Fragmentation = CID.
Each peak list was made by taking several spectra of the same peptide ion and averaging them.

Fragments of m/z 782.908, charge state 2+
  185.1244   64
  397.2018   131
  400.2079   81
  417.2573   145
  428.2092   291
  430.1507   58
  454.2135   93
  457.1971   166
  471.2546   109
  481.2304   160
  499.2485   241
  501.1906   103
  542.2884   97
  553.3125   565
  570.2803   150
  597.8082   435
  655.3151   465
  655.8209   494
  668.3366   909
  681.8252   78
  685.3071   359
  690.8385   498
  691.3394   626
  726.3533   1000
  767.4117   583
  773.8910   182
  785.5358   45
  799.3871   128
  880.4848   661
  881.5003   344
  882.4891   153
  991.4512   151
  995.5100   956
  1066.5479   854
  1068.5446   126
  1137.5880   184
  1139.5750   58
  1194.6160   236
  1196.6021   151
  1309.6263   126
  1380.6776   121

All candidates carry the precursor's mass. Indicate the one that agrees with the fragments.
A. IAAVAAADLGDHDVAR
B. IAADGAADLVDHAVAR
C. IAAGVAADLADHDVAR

B, i.e. IAADGAADLVDHAVAR. Matched b and y ions per candidate: 10 for A, 19 for B and 6 for C.

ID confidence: 99%
Ions assigned: b_2 185.12, a_5 400.21, b_5 428.21, a_6 471.25, b_6-H2O 481.23, b_6 499.25, a_7 542.29, y_5 553.31, b_7 570.28, y_12²⁺ 597.81, y_13²⁺ 655.32, y_13²⁺ iso1 655.82, y_6 668.34, y_14-H2O²⁺ 681.83, b_8 685.31, y_14²⁺ 690.84, y_14²⁺ iso1 691.34, y_15²⁺ 726.35, y_7 767.41, p-H2O²⁺ 773.89, y_8 880.48, y_8 iso1 881.50, y_8 iso2 882.49, y_9 995.51, y_10 1066.55, y_11 1137.59, y_12 1194.62, y_13 1309.63, y_14 1380.68